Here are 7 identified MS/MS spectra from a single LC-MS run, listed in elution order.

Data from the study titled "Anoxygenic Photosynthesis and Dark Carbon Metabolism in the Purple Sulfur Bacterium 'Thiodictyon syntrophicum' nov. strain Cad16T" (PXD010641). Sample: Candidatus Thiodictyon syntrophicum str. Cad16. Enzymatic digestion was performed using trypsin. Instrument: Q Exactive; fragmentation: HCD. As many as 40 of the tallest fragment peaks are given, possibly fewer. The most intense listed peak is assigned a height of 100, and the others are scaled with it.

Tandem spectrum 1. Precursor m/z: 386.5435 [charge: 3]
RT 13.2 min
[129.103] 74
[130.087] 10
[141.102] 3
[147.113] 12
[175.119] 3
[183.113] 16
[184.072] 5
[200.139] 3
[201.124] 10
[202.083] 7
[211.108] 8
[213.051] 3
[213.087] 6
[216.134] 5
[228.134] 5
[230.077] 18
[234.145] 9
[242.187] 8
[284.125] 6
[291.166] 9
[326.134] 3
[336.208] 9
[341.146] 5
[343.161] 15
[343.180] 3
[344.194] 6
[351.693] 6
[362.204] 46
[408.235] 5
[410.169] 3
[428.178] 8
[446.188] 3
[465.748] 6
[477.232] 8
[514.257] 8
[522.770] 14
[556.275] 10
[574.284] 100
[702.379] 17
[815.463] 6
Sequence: LNDLKPDAGSK
Estimated confidence: 99%
Annotation: 147.113 y1+; 234.145 y2+; 291.166 y3+; 362.204 y4+; 477.232 y5+; 574.284 y6+; 702.379 y7+; 351.693 y7++; 815.463 y8+; 408.235 y8++; 465.748 y9++; 522.770 y10++; 228.134 b2+; 343.161 b3+; 129.103 y1-H2O+; 130.087 y1-NH3+; 216.134 y2-H2O+; 344.194 y4-H2O+; 556.275 y6-H2O+; 343.180 y7-NH3++; 514.257 y10-NH3++; 211.108 b2-NH3+; 326.134 b3-NH3+; 200.139 a2+; 202.083 ND-CO internal; 213.087 PD internal; 230.077 ND internal; 242.187 LK internal; 284.125 PDA internal; 341.146 PDAG internal; 428.178 PDAGS internal

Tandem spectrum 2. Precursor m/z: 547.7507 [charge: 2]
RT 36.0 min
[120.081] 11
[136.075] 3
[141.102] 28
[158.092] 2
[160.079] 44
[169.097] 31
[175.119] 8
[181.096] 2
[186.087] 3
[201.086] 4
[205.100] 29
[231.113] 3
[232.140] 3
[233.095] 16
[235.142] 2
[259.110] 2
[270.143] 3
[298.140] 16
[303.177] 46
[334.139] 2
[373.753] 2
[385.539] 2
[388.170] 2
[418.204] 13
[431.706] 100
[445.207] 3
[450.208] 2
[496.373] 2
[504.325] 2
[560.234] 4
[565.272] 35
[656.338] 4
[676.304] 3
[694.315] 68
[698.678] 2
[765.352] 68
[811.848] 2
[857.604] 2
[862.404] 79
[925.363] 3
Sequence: MTPAEFDAGR
Estimated confidence: 99%
Annotation: 175.119 y1+; 232.140 y2+; 303.177 y3+; 418.204 y4+; 565.272 y5+; 694.315 y6+; 765.352 y7+; 862.404 y8+; 431.706 y8++; 233.095 b2+; 158.092 y1-NH3+; 676.304 y6-H2O+; 205.100 a2+; 141.102 PA-CO internal; 169.097 PA internal; 201.086 AE internal; 270.143 TPA internal; 298.140 PAE internal; 334.139 FDA internal; 445.207 PAEF internal; 560.234 PAEFD internal; 120.081 imm. F

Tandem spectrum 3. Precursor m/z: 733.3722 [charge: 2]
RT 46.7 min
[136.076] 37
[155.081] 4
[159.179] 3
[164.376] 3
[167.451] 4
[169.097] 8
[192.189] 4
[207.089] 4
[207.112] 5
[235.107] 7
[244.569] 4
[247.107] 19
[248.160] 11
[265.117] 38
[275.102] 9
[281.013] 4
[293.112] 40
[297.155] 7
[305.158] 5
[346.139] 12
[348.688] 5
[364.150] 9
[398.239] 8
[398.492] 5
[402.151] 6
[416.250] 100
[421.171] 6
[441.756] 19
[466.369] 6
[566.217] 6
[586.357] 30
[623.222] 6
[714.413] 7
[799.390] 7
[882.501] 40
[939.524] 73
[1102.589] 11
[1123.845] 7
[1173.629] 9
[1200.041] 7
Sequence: EYAYGPAQGLPATK
Estimated confidence: 99%
Annotation: 248.160 y2+; 416.250 y4+; 586.357 y6+; 714.413 y7+; 882.501 y9+; 441.756 y9++; 939.524 y10+; 1102.589 y11+; 1173.629 y12+; 293.112 b2+; 364.150 b3+; 398.239 y4-H2O+; 275.102 b2-H2O+; 346.139 b3-H2O+; 566.217 b5-H2O+; 265.117 a2+; 155.081 GP internal; 169.097 PA internal; 207.112 YA-CO internal; 235.107 YA internal; 297.155 PAQ internal; 136.076 imm. Y

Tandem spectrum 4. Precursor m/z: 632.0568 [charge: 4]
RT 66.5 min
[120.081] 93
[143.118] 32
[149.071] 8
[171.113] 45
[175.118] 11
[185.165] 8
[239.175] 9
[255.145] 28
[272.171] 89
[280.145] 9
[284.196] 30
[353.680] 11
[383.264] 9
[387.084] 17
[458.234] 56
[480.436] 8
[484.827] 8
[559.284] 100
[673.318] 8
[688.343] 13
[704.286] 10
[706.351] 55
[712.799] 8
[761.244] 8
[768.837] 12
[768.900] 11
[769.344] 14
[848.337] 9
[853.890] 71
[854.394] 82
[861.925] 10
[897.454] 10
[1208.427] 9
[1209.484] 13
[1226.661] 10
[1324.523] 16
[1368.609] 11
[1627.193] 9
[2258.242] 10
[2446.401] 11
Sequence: VAIVDFDVHHGNGTEDIFTGEPR
Estimated confidence: 90%
Annotation: 175.118 y1+; 272.171 y2+; 458.234 y4+; 559.284 y5+; 280.145 y5++; 706.351 y6+; 353.680 y6++; 171.113 b2+; 284.196 b3+; 383.264 b4+; 853.890 b16++; 255.145 y2-NH3+; 688.343 y6-H2O+; 143.118 a2+; 120.081 imm. F; 854.394 b16++ M+1

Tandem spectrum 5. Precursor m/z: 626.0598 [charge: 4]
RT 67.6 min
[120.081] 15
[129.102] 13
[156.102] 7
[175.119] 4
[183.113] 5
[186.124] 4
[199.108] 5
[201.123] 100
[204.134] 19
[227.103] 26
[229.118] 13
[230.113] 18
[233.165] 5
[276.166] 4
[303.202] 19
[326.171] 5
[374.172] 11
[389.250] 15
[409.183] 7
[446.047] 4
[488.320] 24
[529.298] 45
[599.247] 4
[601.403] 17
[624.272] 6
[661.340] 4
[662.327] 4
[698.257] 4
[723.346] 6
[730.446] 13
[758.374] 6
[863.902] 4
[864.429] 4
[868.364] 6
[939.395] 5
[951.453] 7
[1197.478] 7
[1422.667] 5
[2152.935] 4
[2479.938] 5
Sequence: DIGDVHTNVKPEFFQNMPEVGK
Estimated confidence: 90%
Annotation: 204.134 y2+; 303.202 y3+; 529.298 y5+; 1422.667 y12+; 758.374 y20+++; 229.118 b2+; 951.453 b9+; 864.429 b15++; 129.102 y1-H2O+; 186.124 y2-H2O+; 201.123 a2+; 199.108 PE-CO internal; 227.103 PE internal; 326.171 PEV internal; 374.172 PEF internal; 409.183 GDVH internal; 120.081 imm. F

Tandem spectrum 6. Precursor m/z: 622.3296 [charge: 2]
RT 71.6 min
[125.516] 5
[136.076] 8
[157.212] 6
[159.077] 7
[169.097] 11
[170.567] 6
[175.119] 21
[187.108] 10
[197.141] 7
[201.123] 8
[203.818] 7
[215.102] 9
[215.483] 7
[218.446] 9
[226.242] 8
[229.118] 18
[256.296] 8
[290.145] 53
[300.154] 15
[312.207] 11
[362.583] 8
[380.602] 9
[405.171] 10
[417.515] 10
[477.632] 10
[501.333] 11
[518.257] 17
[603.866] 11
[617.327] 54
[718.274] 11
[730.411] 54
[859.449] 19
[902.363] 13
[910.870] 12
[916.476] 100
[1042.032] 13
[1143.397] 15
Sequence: VDIGEIVIDDR
Estimated confidence: 99%
Annotation: 175.119 y1+; 290.145 y2+; 405.171 y3+; 518.257 y4+; 617.327 y5+; 730.411 y6+; 859.449 y7+; 916.476 y8+; 215.102 b2+; 187.108 a2+; 201.123 DI-CO internal; 229.118 DI internal; 300.154 IGE internal

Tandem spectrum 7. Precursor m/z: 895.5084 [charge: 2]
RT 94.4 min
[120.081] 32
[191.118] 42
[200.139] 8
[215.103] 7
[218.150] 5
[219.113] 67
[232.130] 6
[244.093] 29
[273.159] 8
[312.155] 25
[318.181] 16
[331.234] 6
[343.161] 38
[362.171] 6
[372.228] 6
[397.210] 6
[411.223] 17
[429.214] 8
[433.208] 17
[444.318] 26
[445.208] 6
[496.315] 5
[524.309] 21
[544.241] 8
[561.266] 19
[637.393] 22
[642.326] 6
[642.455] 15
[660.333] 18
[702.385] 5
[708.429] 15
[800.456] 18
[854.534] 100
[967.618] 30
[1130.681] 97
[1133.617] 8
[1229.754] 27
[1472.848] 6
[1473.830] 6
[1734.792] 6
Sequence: AFVDQVYLPDVVLLAK
Estimated confidence: 99%
Annotation: 218.150 y2+; 331.234 y3+; 444.318 y4+; 642.455 y6+; 854.534 y8+; 967.618 y9+; 1130.681 y10+; 1229.754 y11+; 1472.848 y13+; 219.113 b2+; 318.181 b3+; 433.208 b4+; 561.266 b5+; 660.333 b6+; 200.139 y2-H2O+; 544.241 b5-NH3+; 642.326 b6-H2O+; 191.118 a2+; 215.103 VD internal; 244.093 DQ internal; 312.155 PDV internal; 343.161 VDQ internal; 362.171 FVD internal; 411.223 PDVV internal; 524.309 PDVVL internal; 637.393 PDVVLL internal; 120.081 imm. F